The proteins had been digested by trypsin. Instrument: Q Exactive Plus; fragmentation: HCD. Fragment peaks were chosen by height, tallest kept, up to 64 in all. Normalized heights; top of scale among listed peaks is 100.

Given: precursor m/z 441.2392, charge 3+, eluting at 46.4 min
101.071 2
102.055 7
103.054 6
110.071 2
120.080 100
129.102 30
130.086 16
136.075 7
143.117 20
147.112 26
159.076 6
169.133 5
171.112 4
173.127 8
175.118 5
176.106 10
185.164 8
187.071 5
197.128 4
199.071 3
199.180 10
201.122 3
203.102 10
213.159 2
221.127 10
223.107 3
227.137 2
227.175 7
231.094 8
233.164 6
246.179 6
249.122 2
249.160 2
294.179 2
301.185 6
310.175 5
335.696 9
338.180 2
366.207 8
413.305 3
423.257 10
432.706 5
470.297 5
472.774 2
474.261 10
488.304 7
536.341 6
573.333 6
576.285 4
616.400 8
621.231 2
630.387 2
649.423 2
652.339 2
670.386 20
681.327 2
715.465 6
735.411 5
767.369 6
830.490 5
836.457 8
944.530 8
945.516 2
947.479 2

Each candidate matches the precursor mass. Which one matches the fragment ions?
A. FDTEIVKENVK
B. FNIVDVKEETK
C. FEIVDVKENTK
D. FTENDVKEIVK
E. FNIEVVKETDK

D: FTENDVKEIVK. Matched b and y ions: 2 for A, 3 for B, 2 for C, 9 for D and 3 for E.

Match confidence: very high
Ion assignments: 147.112 -> y_1; 246.179 -> y_2; 488.304 -> y_4; 616.400 -> y_5; 715.465 -> y_6; 830.490 -> y_7; 944.530 -> y_8; 472.774 -> y_8++; 249.122 -> b_2; 129.102 -> y_1-H2O; 130.086 -> y_1-NH3; 470.297 -> y_4-H2O; 221.127 -> a_2; 102.055 -> Imm-E; 120.080 -> Imm-F